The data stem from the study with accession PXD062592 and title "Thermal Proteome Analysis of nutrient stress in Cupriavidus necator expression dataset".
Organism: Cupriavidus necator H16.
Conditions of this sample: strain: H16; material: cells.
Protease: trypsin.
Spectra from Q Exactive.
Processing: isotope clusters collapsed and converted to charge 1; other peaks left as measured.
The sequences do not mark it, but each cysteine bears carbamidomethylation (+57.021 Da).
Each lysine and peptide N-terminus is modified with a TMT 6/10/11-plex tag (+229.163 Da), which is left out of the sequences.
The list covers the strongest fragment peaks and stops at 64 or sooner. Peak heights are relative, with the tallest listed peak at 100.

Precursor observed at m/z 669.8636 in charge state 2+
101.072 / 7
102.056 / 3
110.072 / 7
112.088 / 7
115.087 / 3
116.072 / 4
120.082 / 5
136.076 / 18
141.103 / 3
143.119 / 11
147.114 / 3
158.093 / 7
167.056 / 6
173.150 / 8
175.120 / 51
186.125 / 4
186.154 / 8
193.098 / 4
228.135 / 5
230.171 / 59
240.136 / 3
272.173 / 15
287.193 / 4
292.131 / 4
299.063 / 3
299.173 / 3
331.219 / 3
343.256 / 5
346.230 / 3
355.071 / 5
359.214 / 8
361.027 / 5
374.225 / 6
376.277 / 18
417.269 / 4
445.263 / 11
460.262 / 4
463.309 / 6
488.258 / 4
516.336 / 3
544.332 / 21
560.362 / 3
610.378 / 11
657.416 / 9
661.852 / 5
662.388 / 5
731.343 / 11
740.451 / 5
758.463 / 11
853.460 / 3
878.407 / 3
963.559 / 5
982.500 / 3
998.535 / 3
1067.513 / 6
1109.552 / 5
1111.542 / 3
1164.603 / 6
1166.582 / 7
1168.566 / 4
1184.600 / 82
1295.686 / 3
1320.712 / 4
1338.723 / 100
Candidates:
1. GSAVLTYQDR, 99%
Molecular formula: C55[13C]4H96N15[15N]O19 | Backbone bonds with an ion: 7 of 9 | Protein's organism: Cupriavidus necator | Measured neutral mass: 1337.713 Da
Assigned peaks: 101.072 imm. Q; 112.088 imm. R-NH3; 136.076 imm. Y; 158.093 y1-NH3; 175.120 y1; 230.171 tag ion; 287.193 b1; 346.230 a2; 374.225 b2; 417.269 a3; 445.263 b3; 516.336 a4; 544.332 b4; 657.416 b5; 740.451 b6-H2O; 758.463 b6; 1338.723 prec